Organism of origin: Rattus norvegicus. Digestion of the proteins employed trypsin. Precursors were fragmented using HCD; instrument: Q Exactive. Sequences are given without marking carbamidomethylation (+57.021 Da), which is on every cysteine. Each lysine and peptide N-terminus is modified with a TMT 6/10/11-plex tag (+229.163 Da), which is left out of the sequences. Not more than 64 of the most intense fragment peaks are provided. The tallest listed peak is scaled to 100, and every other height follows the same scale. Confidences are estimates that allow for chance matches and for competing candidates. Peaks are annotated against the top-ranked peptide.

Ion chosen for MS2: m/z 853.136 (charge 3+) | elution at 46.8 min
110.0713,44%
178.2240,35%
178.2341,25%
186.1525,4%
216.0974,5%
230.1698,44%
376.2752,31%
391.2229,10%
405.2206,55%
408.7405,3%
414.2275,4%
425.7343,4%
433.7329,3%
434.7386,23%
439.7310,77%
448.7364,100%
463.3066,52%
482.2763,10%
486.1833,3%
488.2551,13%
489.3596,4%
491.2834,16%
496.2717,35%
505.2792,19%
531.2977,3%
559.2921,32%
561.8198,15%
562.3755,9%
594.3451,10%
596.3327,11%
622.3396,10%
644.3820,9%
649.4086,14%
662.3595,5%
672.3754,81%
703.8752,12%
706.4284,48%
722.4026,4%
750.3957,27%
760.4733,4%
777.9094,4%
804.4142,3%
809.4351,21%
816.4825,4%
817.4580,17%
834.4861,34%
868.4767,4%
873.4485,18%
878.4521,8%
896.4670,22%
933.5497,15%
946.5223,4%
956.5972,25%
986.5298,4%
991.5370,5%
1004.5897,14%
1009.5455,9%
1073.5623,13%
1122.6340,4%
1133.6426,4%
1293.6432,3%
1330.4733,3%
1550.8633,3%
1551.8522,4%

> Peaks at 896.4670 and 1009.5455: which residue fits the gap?
That is a gap of 113.0785, so it matches leucine or isoleucine (L/I) (residue mass 113.0841).

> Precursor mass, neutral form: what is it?
In daltons, 2556.386, from (m/z − 1.00728) × 3.

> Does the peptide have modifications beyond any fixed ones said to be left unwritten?
No, none.

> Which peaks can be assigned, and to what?
376.2752 = y1+ +K | 463.3066 = y2+ +S | 562.3755 = y3+ +V | 649.4086 = y4+ +S | 706.4284 = y5+ +G | 834.4861 = y6+ +Q | 933.5497 = y7+ +V | 1004.5897 = y8+ +A | 1133.6426 = y9+ +E | 488.2551 = b2+ +EE | 559.2921 = b3+ +A | 672.3754 = b4+ +L | 809.4351 = b5+ +H | 405.2206 = b5++ | 896.4670 = b6+ +S | 448.7364 = b6++ | 1009.5455 = b7+ +I | 505.2792 = b7++ | 1122.6340 = b8+ +I | 561.8198 = b8++ | 662.3595 = b10++ +SN | 816.4825 = y6-H2O+ | 817.4580 = y6-NH3+ | 408.7405 = y6-H2O++ | 878.4521 = b6-H2O+ | 439.7310 = b6-H2O++ | 991.5370 = b7-H2O+ | 496.2717 = b7-H2O++ | 596.3327 = b9-H2O++ | 703.8752 = b11-H2O++ | 804.4142 = b13-NH3++ | 531.2977 = a3+ | 644.3820 = a4+ | 868.4767 = a6+ | 216.0974 = internal NT | 110.0713 = imm. H | 230.1698 = tag ion

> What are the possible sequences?
  EEALHSIISNTEAVQGSVSK (confident, 99%)

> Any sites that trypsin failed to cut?
No missed cleavages.